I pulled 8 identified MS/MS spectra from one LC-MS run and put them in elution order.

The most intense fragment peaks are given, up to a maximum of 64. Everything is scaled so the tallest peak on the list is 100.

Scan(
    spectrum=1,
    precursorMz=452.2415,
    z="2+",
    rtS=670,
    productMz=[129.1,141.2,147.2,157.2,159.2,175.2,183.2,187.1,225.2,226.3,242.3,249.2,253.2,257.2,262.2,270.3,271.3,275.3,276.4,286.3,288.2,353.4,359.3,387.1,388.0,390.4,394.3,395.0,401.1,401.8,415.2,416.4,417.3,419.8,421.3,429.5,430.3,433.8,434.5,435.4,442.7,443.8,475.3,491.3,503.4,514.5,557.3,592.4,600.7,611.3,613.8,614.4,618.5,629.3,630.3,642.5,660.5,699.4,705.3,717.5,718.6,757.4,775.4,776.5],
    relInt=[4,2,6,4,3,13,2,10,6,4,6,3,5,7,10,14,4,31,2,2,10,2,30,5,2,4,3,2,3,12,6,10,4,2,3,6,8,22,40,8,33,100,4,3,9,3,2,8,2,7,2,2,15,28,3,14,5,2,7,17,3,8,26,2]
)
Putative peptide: GEVDLDKK
Estimated confidence: 0.99
Intensity explained: 31%; Backbone bonds with an ion: 6 of 7
Assigned peaks: 147.2 = y1; 275.3 = y2; 390.4 = y3; 503.4 = y4; 618.5 = y5; 717.5 = y6; 359.3 = y6++; 187.1 = b2; 286.3 = b3; 401.1 = b4; 629.3 = b6; 757.4 = b7; 129.1 = y1-H2O; 257.2 = y2-H2O; 699.4 = y6-H2O; 611.3 = b6-H2O; 159.2 = a2; 630.3 = b6 M+1; 718.6 = y6 M+1

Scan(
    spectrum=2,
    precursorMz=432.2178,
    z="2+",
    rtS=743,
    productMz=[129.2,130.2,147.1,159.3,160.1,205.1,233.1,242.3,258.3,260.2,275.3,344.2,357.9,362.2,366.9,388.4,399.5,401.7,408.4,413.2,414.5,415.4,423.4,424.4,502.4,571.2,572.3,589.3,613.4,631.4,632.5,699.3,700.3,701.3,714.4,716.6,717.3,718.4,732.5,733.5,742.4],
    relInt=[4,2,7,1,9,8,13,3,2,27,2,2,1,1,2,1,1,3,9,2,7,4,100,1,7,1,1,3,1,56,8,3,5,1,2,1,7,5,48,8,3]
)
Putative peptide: MTENLQK
Estimated confidence: 0.99
Intensity explained: 76%; Backbone bonds with an ion: 5 of 6
Assigned peaks: 147.1 = y1; 275.3 = y2; 502.4 = y4; 631.4 = y5; 732.5 = y6; 233.1 = b2; 589.3 = b5; 717.3 = b6; 129.2 = y1-H2O; 714.4 = y6-H2O; 344.2 = b3-H2O; 699.3 = b6-H2O; 700.3 = b6-NH3; 205.1 = a2; 423.4 = parent-H2O++; 632.5 = y5 M+1; 701.3 = b6-NH3 M+1; 733.5 = y6 M+1

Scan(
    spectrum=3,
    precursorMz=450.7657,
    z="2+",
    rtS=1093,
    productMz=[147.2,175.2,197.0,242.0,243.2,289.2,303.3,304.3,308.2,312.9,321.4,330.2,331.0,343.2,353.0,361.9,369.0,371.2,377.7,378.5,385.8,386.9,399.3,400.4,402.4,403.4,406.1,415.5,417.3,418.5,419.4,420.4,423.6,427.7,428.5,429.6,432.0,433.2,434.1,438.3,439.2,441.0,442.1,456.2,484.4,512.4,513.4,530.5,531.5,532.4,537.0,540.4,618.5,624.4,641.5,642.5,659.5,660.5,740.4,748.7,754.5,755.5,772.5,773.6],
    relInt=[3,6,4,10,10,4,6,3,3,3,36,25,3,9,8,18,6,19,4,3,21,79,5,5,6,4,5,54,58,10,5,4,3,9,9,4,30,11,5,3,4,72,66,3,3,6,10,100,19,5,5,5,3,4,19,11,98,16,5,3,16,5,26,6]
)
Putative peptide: AGIEINRK
Estimated confidence: 0.99
Intensity explained: 56%; Backbone bonds with an ion: 7 of 7
Assigned peaks: 147.2 = y1; 303.3 = y2; 417.3 = y3; 530.5 = y4; 659.5 = y5; 330.2 = y5++; 772.5 = y6; 386.9 = y6++; 415.5 = y7++; 242.0 = b3; 371.2 = b4; 484.4 = b5; 754.5 = b7; 399.3 = y3-H2O; 513.4 = y4-NH3; 641.5 = y5-H2O; 531.5 = y4 M+1; 660.5 = y5 M+1; 773.6 = y6 M+1

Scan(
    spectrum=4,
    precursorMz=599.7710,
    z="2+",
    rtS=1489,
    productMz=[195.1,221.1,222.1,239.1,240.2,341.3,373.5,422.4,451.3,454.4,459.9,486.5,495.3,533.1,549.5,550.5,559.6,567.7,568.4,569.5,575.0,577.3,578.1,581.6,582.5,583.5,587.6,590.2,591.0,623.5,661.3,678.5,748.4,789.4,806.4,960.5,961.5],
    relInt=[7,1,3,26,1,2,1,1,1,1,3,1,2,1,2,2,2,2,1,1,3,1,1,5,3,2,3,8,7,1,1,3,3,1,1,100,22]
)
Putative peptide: THPDYSSYTK
Estimated confidence: 0.90
Intensity explained: 68%; Backbone bonds with an ion: 3 of 9
Assigned peaks: 748.4 = y6; 960.5 = y8; 549.5 = y9++; 239.1 = b2; 222.1 = b2-NH3; 961.5 = y8 M+1

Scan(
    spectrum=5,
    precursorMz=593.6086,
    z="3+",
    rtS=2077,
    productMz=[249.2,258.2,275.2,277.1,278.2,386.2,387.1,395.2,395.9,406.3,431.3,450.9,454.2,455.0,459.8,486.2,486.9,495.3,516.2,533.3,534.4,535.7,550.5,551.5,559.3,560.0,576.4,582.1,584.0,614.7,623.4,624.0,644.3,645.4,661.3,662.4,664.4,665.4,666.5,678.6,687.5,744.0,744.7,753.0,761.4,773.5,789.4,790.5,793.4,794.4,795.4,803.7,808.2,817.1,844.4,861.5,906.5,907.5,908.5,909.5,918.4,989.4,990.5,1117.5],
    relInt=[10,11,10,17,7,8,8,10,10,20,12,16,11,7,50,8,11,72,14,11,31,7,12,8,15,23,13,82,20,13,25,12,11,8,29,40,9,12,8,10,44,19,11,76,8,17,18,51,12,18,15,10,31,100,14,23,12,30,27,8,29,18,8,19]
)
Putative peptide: QEQFQQEAQQQMQK
Estimated confidence: 0.99
Intensity explained: 66%; Backbone bonds with an ion: 11 of 13
Assigned peaks: 275.2 = y2; 406.3 = y3; 534.4 = y4; 662.4 = y5; 790.5 = y6; 395.9 = y6++; 861.5 = y7; 431.3 = y7++; 560.0 = y9++; 624.0 = y10++; 386.2 = b3; 533.3 = b4; 661.3 = b5; 789.4 = b6; 918.4 = b7; 459.8 = b7++; 989.4 = b8; 495.3 = b8++; 1117.5 = b9; 559.3 = b9++; 623.4 = b10++; 687.5 = b11++; 753.0 = b12++; 817.1 = b13++; 844.4 = y7-NH3; 450.9 = b7-H2O++; 486.2 = b8-H2O++; 678.6 = b11-H2O++; 744.0 = b12-H2O++; 808.2 = b13-H2O++; 258.2 = b2 or y2-NH3; 516.2 = b4-NH3 or y4-H2O; 644.3 = b5-NH3 or y5-H2O

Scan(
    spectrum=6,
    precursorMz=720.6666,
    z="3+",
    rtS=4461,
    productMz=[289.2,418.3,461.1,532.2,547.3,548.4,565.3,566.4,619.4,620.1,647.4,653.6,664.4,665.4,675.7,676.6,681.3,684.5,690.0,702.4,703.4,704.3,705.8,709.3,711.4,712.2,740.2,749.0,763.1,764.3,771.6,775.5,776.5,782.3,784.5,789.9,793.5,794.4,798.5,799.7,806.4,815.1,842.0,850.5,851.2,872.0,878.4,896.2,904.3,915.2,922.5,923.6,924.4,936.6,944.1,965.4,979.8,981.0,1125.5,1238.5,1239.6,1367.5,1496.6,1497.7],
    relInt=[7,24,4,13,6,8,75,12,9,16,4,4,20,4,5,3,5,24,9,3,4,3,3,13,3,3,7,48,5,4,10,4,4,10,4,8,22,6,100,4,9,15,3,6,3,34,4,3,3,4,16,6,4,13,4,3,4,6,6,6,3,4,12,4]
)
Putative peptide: LAEFASYNDNLEEVFENR
Estimated confidence: 0.99
Intensity explained: 79%; Backbone bonds with an ion: 11 of 17
Assigned peaks: 289.2 = y2; 418.3 = y3; 565.3 = y4; 664.4 = y5; 793.5 = y6; 922.5 = y7; 690.0 = y11++; 771.6 = y12++; 815.1 = y13++; 850.5 = y14++; 532.2 = b5; 619.4 = b6; 782.3 = b7; 1125.5 = b10; 1238.5 = b11; 620.1 = b11++; 684.5 = b12++; 1496.6 = b13; 749.0 = b13++; 798.5 = b14++; 872.0 = b15++; 936.6 = b16++; 547.3 = y4-H2O; 548.4 = y4-NH3; 647.4 = y5-NH3; 878.4 = b8-H2O; 566.4 = y4 M+1; 665.4 = y5 M+1; 794.4 = y6 M+1; 923.6 = y7 M+1; 1239.6 = b11 M+1; 1497.7 = b13 M+1

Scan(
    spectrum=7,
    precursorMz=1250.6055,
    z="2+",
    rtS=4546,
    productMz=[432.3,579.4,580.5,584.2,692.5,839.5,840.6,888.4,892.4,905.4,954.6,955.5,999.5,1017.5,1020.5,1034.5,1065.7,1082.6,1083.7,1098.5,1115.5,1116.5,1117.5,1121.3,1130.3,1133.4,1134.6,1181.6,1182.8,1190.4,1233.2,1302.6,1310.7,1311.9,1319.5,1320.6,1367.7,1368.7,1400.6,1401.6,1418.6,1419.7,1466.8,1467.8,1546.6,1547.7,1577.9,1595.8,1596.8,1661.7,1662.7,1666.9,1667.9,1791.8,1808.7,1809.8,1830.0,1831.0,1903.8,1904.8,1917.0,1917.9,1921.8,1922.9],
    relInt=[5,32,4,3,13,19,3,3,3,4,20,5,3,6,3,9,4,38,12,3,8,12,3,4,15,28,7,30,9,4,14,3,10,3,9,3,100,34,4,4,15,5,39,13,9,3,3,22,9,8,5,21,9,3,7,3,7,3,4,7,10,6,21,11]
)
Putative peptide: IQLNDSYAEVGEVQDFIFQER
Estimated confidence: 0.99
Intensity explained: 83%; Backbone bonds with an ion: 15 of 20
Assigned peaks: 432.3 = y3; 579.4 = y4; 692.5 = y5; 839.5 = y6; 954.6 = y7; 1082.6 = y8; 1181.6 = y9; 1310.7 = y10; 1367.7 = y11; 1466.8 = y12; 1595.8 = y13; 1666.9 = y14; 1830.0 = y15; 1917.0 = y16; 1130.3 = y19++; 584.2 = b5; 905.4 = b8; 1034.5 = b9; 1418.6 = b13; 1921.8 = b17; 1577.9 = y13-H2O; 888.4 = b8-NH3; 1017.5 = b9-NH3; 1115.5 = b10-H2O; 1116.5 = b10-NH3; 1302.6 = b12-NH3; 1400.6 = b13-H2O; 1791.8 = b16-NH3; 1903.8 = b17-H2O; 1904.8 = b17-NH3; 580.5 = y4 M+1; 840.6 = y6 M+1; 955.5 = y7 M+1; 1083.7 = y8 M+1; 1117.5 = b10-NH3 M+1; 1182.8 = y9 M+1; 1311.9 = y10 M+1; 1368.7 = y11 M+1; 1419.7 = b13 M+1; 1467.8 = y12 M+1; 1596.8 = y13 M+1; 1667.9 = y14 M+1; 1831.0 = y15 M+1; 1917.9 = y16 M+1; 1922.9 = b17 M+1

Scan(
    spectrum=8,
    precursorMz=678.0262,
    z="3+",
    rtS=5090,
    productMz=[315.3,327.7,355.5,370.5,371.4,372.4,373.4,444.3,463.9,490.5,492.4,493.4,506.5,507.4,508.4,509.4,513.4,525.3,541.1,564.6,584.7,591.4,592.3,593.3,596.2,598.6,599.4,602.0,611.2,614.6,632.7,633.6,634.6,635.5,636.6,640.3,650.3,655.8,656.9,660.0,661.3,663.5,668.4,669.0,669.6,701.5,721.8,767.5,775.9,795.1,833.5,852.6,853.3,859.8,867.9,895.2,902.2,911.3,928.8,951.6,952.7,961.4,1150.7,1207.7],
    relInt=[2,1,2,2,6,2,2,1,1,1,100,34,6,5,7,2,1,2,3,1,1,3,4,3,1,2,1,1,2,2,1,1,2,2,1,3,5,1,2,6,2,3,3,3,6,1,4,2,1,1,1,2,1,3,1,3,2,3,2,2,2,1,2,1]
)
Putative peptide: VQNNALIVVEDFVFEAPK
Estimated confidence: 0.90
Intensity explained: 5%; Backbone bonds with an ion: 4 of 17
Assigned peaks: 315.3 = y3; 591.4 = y5; 951.6 = b9; 859.8 = b15++; 895.2 = b16++

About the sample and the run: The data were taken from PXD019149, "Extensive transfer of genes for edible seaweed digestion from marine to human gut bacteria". The specimen is from Bacteroides thetaiotaomicron. Sample conditions: strain: 3731. Proteolysis was carried out with trypsin. Fragmentation by CID; spectra measured on LTQ Orbitrap Classic. The fragment scans are low resolution (about ±0.5 m/z).